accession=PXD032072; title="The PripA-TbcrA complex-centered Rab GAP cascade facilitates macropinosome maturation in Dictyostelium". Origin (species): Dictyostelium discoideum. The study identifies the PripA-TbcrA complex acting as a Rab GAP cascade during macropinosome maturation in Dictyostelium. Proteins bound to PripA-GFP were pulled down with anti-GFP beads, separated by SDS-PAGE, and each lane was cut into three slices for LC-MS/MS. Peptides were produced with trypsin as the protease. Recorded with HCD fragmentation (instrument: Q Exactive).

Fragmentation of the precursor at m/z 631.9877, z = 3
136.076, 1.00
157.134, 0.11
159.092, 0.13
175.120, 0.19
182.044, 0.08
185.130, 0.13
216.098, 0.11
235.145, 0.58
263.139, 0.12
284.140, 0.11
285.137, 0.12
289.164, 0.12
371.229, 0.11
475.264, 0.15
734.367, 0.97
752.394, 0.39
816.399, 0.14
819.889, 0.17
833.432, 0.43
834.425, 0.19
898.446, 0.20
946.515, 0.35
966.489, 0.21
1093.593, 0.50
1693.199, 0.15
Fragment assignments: 175.120 [y1 +R], 734.367 [y5], 833.432 [y6 +V], 946.515 [y7 +I], 1093.593 [y8 +F], 816.399 [y13²⁺], 263.139 [b2 +VY], 235.145 [a2], 284.140 [int(PW)], 285.137 [int(HF)], 136.076 [imm. Y], 159.092 [imm. W]
Peptide: VYNEGTHFIVPWFER
Certainty: 90%
Calculated monoisotopic mass: 1892.9210 Da
Precursor mass error: +10.7 ppm
Cleavages seen: 6 of 14
Source protein: Prohibitin-2 (phbB, Q54Q31)
Residues: 63-77
Species: Dictyostelium discoideum
Order not fixed by the main ion series: V1-Y2, N3-H7, P11-E14